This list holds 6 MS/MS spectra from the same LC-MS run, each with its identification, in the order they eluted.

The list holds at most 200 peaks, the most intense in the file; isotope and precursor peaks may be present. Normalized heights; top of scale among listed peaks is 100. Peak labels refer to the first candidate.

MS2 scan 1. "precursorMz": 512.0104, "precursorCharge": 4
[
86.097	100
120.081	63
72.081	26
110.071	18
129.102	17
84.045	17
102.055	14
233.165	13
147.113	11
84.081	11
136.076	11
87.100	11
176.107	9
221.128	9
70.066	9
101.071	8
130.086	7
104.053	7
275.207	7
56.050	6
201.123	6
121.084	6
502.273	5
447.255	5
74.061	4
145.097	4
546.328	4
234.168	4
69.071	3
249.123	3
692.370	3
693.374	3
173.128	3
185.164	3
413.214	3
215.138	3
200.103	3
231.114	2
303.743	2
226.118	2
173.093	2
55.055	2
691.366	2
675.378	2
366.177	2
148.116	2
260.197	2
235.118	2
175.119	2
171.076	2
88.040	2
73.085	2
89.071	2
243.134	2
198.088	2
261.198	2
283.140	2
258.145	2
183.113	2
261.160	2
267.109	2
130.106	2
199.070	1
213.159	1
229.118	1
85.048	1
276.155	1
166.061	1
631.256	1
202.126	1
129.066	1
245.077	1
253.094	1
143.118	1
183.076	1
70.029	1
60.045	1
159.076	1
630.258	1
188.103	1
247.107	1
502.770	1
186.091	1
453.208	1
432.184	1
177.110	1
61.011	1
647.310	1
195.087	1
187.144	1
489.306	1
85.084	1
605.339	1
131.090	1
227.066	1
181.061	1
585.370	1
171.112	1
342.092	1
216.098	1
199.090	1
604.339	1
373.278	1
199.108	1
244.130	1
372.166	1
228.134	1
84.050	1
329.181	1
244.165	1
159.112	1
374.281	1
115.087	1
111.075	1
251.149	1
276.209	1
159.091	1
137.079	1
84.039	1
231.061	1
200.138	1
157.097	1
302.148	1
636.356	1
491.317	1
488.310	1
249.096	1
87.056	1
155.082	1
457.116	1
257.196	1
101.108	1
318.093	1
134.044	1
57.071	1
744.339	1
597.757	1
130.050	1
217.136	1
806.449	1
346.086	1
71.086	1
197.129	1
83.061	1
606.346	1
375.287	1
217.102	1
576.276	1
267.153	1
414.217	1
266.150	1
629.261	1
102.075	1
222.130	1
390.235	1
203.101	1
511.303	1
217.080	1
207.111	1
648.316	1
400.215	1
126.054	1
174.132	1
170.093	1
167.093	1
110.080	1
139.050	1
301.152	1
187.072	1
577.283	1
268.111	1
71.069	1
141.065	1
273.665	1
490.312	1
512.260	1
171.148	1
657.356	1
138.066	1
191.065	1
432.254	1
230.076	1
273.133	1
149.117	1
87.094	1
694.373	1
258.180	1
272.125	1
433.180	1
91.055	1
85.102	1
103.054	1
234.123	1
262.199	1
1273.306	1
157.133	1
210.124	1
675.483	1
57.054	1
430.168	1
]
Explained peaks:
imm S: 60.045
imm V: 72.081
imm V 13C: 73.085
y1 2+: 74.061
imm E-H2O: 84.045
imm K-NH3: 84.081
imm E-H2O 13C: 85.048
imm K-NH3 13C: 85.084
imm L/I: 86.097
imm L/I 13C: 87.100
imm D: 88.040
imm Q: 101.071
imm K: 101.108
imm E: 102.055
imm Q 13C: 102.075
imm H: 110.071
imm H 13C: 111.075
imm F: 120.081
imm F 13C: 121.084
y1-H2O: 129.102
y1-NH3: 130.086
y1-H2O 13C: 130.106
y1-NH3 13C: 131.090
internal TA-CO: 145.097
y1: 147.113
y1 13C: 148.116
internal TA-H2O: 155.082
internal VG: 157.097
internal TA: 173.093
internal SL-CO: 173.128
internal SL-CO 13C: 174.132
internal SL-H2O: 183.113
internal AQ: 200.103
internal QV-CO: 200.138
internal SL: 201.123
internal SL 13C: 202.126
internal EI-CO: 215.138
internal DE-CO: 217.080
a2: 221.128
a2 13C: 222.130
internal DE-H2O: 227.066
internal QV: 228.134
internal VE: 229.118
b2-H2O: 231.114
internal EI: 243.134
internal DK: 244.130
internal DE: 245.077
internal EH-H2O: 249.096
b2: 249.123
y2-H2O: 257.196
y2-NH3: 258.180
internal EH: 267.109
internal EH 13C: 268.111
internal VGD: 272.125
y5 2+: 273.665
y2: 275.207
y2 13C: 276.209
internal TAQ-H2O: 283.140
internal TAQ: 301.152
b3-H2O: 302.148
y6-H2O 2+: 329.181
internal VEH: 366.177
y3: 390.235
y4: 447.255
internal VEHS: 453.208
y5: 546.328
y6-H2O: 657.356
Candidate: FTAQVEHSLDEIEVGDKK
Probability: 90%
Molecular formula: C89H141N23O32
Monoisotopic mass: 2044.0113 Da
Cleavages seen: 6 of 17
Species: Fructobacillus tropaeoli

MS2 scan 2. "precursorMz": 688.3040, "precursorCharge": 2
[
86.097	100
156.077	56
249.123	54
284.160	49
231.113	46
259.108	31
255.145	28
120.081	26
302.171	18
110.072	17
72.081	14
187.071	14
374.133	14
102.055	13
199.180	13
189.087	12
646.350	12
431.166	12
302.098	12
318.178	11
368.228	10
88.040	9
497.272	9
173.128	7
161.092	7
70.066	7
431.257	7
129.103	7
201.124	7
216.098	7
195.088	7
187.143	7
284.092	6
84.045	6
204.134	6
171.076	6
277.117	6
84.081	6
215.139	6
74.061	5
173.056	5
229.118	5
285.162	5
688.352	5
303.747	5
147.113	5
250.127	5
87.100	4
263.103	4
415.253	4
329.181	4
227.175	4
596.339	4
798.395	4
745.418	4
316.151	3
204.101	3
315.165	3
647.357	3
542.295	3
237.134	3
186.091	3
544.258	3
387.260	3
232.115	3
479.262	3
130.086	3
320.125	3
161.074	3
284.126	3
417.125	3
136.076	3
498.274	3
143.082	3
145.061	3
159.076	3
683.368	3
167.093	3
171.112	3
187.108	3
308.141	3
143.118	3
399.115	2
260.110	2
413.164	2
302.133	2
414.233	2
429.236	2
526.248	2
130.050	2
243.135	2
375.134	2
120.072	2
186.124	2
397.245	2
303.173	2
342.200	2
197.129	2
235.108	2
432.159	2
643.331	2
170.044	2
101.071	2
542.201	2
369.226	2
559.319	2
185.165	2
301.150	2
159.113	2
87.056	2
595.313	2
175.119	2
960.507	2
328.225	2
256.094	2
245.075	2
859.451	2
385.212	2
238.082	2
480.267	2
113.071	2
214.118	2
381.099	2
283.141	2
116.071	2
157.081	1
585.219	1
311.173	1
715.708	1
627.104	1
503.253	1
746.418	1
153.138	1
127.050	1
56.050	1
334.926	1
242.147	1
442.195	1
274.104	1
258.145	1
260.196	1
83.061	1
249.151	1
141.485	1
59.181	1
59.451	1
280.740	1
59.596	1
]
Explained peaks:
imm V: 72.081
imm E-H2O: 84.045
imm L/I: 86.097
imm L/I 13C: 87.100
imm D: 88.040
a1: 102.055
imm H: 110.072
imm F: 120.081
internal DG-CO: 145.061
y1: 156.077
y1 13C: 157.081
internal GE-CO: 159.076
internal SV-CO: 159.113
internal DG: 173.056
internal GE: 187.071
internal SV: 187.108
internal VE-CO: 201.124
internal EI-CO: 215.139
internal VE: 229.118
internal FD-CO: 235.108
y2-H2O: 237.134
internal EI: 243.135
internal ED: 245.075
a2: 249.123
a2 13C: 250.127
y2: 255.145
b2-H2O: 259.108
b2-H2O 13C: 260.110
internal FD: 263.103
b2: 277.117
internal DSV-H2O: 284.126
internal DGE: 302.098
internal DSV: 302.133
internal SVE: 316.151
internal FDG: 320.125
internal VEI: 342.200
y3: 368.228
b3-H2O: 374.133
b3-H2O 13C: 375.134
internal DGED: 417.125
internal SVEI: 429.236
y4-H2O: 479.262
y4-H2O 13C: 480.267
y4: 497.272
y4 13C: 498.274
y5: 596.339
y6: 683.368
y7: 798.395
Candidate: EFDGEDSVEIVH
Probability: 99%
Molecular formula: C59H86N14O24
Monoisotopic mass: 1374.5939 Da
Cleavages seen: 8 of 11
Species: Fructobacillus tropaeoli

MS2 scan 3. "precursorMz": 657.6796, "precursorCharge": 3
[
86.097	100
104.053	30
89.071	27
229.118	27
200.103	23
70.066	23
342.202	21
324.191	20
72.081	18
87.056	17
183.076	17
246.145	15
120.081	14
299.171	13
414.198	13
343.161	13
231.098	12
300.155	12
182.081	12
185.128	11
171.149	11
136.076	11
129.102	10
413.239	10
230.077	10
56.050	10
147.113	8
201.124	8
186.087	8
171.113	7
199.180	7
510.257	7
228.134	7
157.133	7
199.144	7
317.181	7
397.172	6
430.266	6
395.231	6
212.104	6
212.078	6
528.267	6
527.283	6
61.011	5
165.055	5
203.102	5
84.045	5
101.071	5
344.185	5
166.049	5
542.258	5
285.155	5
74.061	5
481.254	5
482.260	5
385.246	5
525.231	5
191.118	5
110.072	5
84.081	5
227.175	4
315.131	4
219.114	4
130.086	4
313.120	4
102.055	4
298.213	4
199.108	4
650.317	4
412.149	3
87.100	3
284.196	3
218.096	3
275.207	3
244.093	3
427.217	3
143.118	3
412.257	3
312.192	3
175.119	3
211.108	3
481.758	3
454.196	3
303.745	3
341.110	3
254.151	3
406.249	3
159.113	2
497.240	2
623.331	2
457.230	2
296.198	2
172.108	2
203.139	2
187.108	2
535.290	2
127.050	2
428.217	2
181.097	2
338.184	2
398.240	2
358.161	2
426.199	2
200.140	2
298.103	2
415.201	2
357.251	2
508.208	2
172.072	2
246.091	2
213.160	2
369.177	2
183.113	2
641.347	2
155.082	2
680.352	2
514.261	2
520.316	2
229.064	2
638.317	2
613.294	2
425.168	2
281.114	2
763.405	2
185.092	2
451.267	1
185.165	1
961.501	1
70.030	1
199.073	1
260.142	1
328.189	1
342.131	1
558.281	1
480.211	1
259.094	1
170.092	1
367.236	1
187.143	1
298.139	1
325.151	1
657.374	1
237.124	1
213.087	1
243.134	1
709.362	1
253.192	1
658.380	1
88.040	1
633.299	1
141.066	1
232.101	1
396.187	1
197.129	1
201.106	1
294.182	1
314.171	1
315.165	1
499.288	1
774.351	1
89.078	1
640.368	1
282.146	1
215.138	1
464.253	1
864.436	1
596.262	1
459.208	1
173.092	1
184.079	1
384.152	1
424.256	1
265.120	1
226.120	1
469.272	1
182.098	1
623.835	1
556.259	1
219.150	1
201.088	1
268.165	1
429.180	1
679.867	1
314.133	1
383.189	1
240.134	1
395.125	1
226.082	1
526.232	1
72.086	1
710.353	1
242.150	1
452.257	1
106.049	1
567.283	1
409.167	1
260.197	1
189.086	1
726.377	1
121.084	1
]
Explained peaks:
imm P: 70.066
y1 2+: 74.061
imm E-H2O: 84.045
imm K-NH3: 84.081
imm L/I: 86.097
imm N: 87.056
imm L/I 13C: 87.100
imm D: 88.040
imm Q: 101.071
imm E: 102.055
imm M: 104.053
y1-H2O: 129.102
y1-NH3: 130.086
y1: 147.113
a2: 172.108
b2-NH3: 183.076
b2-NH3 13C: 184.079
b2: 200.103
b2 13C: 201.106
y2: 275.207
internal LLG: 284.196
internal LGN: 285.155
internal PTL-H2O: 294.182
b3-NH3: 298.103
internal LAL: 298.213
internal NLA: 299.171
internal PTL: 312.192
b3: 315.131
internal DNL: 343.161
internal LDE: 358.161
internal LLGN: 398.240
y3: 406.249
b4-NH3: 412.149
internal NLAL: 412.257
internal DNLA: 414.198
internal DNLA 13C: 415.201
internal PTLD: 427.217
b4: 429.180
internal TLDE: 459.208
y8 2+: 481.254
y8 2+ 13C: 481.758
a5: 514.261
b5-NH3: 525.231
b5-NH3 13C: 526.232
y4: 535.290
b5: 542.258
internal PTLDE: 556.259
y10-NH3 2+: 558.281
b6-NH3: 596.262
b6: 613.294
y11 2+: 623.331
y11 2+ 13C: 623.835
y5-NH3: 633.299
y5: 650.317
y12 2+: 679.867
b7-NH3: 709.362
b7: 726.377
y6: 763.405
y7: 864.436
y8: 961.501
Candidate: AQDNLALLGNPTLDEMKK
Probability: 99%
Molecular formula: C84H143N23O29S
Monoisotopic mass: 1970.0143 Da
Cleavages seen: 14 of 17

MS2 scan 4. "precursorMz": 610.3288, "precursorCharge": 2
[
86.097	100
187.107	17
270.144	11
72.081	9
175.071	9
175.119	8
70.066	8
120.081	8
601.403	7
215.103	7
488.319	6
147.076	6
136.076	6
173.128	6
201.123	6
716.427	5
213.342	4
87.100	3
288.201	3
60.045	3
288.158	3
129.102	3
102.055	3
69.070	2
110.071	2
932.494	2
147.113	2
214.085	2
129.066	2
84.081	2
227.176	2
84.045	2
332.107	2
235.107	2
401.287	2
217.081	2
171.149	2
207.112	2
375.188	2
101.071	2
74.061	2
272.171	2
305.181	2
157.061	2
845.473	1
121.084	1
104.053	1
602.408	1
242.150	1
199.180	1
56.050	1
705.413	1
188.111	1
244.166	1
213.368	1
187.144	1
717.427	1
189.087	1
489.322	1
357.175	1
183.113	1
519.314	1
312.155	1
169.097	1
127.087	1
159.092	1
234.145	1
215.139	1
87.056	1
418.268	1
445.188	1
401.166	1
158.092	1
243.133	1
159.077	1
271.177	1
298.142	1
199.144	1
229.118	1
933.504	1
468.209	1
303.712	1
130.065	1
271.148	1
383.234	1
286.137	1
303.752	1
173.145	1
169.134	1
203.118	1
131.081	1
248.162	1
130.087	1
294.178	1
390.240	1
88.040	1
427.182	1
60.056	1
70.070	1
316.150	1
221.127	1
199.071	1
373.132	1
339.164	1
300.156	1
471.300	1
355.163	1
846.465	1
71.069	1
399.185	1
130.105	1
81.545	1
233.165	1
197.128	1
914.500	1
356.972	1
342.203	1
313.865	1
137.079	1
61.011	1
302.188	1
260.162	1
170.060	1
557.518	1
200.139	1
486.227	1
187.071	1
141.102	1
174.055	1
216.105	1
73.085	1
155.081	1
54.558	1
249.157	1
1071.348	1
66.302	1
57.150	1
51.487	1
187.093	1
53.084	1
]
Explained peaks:
a1: 60.045
imm E-H2O: 84.045
imm L/I: 86.097
imm L/I 13C: 87.100
imm D: 88.040
imm E: 102.055
a2: 147.076
b2-H2O: 157.061
y1-NH3: 158.092
internal SI-CO: 173.128
b2: 175.071
y1: 175.119
internal SI-H2O: 183.113
internal SE-CO: 189.087
internal SE-H2O: 199.071
internal II-CO: 199.180
internal SI: 201.123
internal SE: 217.081
internal II: 227.176
internal DL: 229.118
a3: 260.162
b3-H2O: 270.144
b3-H2O 13C: 271.148
y2-NH3: 271.177
b3: 288.158
y2: 288.201
internal DLS-H2O: 298.142
internal DLS: 316.150
internal SED: 332.107
b4-H2O: 357.175
b4: 375.188
y3: 401.287
y4: 488.319
y4 13C: 489.322
y5: 601.403
y5 13C: 602.408
y6: 716.427
y6 13C: 717.427
y7: 845.473
y8-H2O: 914.500
y8: 932.494
y8 13C: 933.504
Candidate: SSISEDLSIIR
Probability: 99%
Molecular formula: C51H90N14O20
Monoisotopic mass: 1218.6456 Da
Cleavages seen: 9 of 10

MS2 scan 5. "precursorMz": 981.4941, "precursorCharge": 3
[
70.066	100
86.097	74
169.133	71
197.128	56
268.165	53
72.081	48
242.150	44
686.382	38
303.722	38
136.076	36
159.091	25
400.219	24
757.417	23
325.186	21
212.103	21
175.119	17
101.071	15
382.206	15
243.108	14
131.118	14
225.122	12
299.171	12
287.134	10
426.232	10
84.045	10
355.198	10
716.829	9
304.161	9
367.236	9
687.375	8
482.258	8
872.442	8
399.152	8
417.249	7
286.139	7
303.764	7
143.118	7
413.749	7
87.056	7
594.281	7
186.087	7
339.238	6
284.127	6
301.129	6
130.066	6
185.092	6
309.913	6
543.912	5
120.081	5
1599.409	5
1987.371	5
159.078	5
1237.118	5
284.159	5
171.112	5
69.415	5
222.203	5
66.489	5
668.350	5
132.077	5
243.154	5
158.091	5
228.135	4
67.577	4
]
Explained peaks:
imm P: 70.066
imm V: 72.081
imm E-H2O: 84.045
imm L/I: 86.097
imm N: 87.056
imm Q: 101.071
imm Y: 136.076
internal VA-CO: 143.118
y1-NH3: 158.091
internal GT: 159.078
imm W: 159.091
internal PV-CO: 169.133
internal VA: 171.112
y1: 175.119
internal SP: 185.092
internal QG: 186.087
internal PV: 197.128
internal PN: 212.103
b2-NH3: 225.122
internal NI: 228.135
b2: 242.150
internal NQ: 243.108
b2 13C: 243.154
internal PVA: 268.165
internal SPV: 284.159
internal AVD: 286.139
y2-NH3: 287.134
b3: 299.171
internal WN: 301.129
y2: 304.161
internal PNI: 325.186
internal SPVA: 355.198
internal PVAV: 367.236
b4-H2O: 382.206
b4: 400.219
y3: 417.249
internal TPNI: 426.232
internal PVAVD: 482.258
y6: 686.382
y7: 757.417
y8: 872.442
Candidate: IQGTPNITSYWNQGGSPVAVDAPTALER
Probability: 90%
Molecular formula: C129H200N36O43
Monoisotopic mass: 2941.4570 Da
Cleavages seen: 9 of 27

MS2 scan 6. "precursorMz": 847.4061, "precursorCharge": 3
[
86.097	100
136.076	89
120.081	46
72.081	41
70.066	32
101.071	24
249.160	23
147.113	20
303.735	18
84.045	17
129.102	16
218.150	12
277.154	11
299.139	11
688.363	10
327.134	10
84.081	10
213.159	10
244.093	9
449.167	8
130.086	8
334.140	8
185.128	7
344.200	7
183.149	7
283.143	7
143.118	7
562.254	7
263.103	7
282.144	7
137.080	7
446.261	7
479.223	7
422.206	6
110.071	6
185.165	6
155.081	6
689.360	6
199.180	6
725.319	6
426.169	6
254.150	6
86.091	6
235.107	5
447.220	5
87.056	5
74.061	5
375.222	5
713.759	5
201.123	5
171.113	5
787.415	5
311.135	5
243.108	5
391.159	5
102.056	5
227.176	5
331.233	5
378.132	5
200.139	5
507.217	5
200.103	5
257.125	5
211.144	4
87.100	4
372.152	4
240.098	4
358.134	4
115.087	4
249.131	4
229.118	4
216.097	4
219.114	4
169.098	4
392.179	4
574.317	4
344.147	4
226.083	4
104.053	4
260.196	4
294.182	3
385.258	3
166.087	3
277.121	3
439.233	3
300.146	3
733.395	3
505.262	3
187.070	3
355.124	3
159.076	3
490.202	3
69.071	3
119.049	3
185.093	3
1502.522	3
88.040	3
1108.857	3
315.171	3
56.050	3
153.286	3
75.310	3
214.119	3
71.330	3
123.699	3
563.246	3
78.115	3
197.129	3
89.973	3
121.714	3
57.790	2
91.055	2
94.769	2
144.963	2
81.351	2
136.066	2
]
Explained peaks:
imm V: 72.081
y1 2+: 74.061
imm Q-NH3: 84.045
imm K-NH3: 84.081
imm L/I: 86.097
imm N: 87.056
imm L/I 13C: 87.100
imm D: 88.040
imm Q: 101.071
imm F: 120.081
y1-H2O: 129.102
y1-NH3: 130.086
imm Y: 136.076
imm Y 13C: 137.080
internal AV-CO: 143.118
y1: 147.113
internal AV: 171.113
internal AI: 185.128
internal QA: 200.103
y2-H2O: 200.139
y2-NH3: 201.123
internal VN: 214.119
internal DQ-CO: 216.097
y2: 218.150
internal FA: 219.114
internal LD: 229.118
internal DF-CO: 235.107
internal NQ: 243.108
internal DQ: 244.093
a2: 249.160
internal QQ: 257.125
internal DF: 263.103
b2: 277.154
internal YY-CO: 299.139
internal YY-CO 13C: 300.146
internal YY: 327.134
y3: 331.233
internal DFA: 334.140
internal LDD: 344.147
internal NQD: 358.134
internal DQQ: 372.152
internal DDF: 378.132
internal FDQ: 391.159
b3: 392.179
y4: 446.261
internal DFAI: 447.220
internal DDFA: 449.167
b4: 507.217
y5: 574.317
y6: 688.363
y6 13C: 689.360
b6: 725.319
y7: 787.415
Candidate: YLDDFAIYYFDQQAVNQDLAK
Probability: 99%
Molecular formula: C118H166N26O37
Monoisotopic mass: 2539.1907 Da
Cleavages seen: 11 of 20

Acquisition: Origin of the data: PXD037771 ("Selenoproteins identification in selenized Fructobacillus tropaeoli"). The sample is from Fructobacillus tropaeoli. Experimental condition: strain: CRL 2034; material: cell-free extract; medium: MRSf; time: 24 h growth; extract: size-exclusion chromatography selenium peak fraction, trypsin digest. The digestion used trypsin. Acquisition: HCD on Q Exactive HF.